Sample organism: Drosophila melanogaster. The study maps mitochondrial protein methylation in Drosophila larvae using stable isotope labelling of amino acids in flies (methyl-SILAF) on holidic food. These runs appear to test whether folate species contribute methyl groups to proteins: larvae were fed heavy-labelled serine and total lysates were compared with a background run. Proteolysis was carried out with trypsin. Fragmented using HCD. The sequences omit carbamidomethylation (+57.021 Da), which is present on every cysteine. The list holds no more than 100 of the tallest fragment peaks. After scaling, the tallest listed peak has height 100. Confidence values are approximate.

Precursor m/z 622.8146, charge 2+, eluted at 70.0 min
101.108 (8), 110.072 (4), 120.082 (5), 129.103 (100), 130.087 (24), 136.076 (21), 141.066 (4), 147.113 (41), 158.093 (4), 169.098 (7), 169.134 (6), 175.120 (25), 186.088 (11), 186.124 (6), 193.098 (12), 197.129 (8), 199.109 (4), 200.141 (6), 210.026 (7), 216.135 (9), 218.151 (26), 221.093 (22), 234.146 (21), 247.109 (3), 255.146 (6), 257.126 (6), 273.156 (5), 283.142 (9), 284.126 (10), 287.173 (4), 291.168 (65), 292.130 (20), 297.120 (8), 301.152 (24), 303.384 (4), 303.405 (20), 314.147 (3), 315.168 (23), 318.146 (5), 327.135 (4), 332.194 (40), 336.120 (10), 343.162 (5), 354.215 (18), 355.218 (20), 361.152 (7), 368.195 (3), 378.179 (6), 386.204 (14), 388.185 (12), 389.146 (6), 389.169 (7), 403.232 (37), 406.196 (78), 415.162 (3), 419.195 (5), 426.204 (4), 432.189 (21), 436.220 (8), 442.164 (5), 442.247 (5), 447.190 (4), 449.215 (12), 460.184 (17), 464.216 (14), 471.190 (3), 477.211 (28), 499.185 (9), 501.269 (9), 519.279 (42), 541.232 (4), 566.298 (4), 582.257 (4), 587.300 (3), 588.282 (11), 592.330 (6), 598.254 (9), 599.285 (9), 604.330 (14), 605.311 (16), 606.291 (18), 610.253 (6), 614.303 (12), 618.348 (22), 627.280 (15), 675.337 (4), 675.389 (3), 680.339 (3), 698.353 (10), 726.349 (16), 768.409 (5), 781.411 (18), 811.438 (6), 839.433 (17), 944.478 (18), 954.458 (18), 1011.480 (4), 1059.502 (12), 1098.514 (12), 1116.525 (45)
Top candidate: KGDYYVLN(+0.98)GSK [99%]
Mods: deamidation on N8
Calculated mass: 1243.6085 Da
Precursor error: +5.0 ppm
Intensity explained: 57%
Bond coverage: 10 of 10
From protein: Isovaleryl-CoA dehydrogenase, mitochondrial (Ivd, Q9VSL9)
Measured neutral mass: 1243.615 Da
Residues whose order the peaks leave open: none
Peaks accounted for: 101.11 (a1), 129.10 (y1-H2O), 130.09 (y1-NH3), 136.08 (imm(Y)), 147.11 (y1), 169.10 (b2-NH3), 186.12 (b2), 216.14 (y2-H2O), 234.15 (y2), 273.16 (a3), 283.14 (b3-H2O), 284.13 (b3-NH3), 291.17 (y3), 301.15 (b3), 314.15 (b5++), 327.14 (int. YY), 336.12 (int. GDY), 388.19 (y4-H2O), 389.17 (y4-NH3), 406.20 (y4), 426.20 (int. YYV), 436.22 (a4), 442.16 (int. DYY), 447.19 (b4-NH3), 464.22 (b4), 499.19 (int. GDYY), 501.27 (y5-H2O), 519.28 (y5), 541.23 (int. DYYV), 599.29 (a5), 610.25 (b5-NH3), 614.30 (precursor-NH3++), 618.35 (y6), 627.28 (b5), 698.35 (a6), 726.35 (b6), 781.41 (y7), 811.44 (a7), 839.43 (b7), 944.48 (y8), 954.46 (b8), 1011.48 (b9), 1059.50 (y9), 1098.51 (b10), 1116.53 (y10)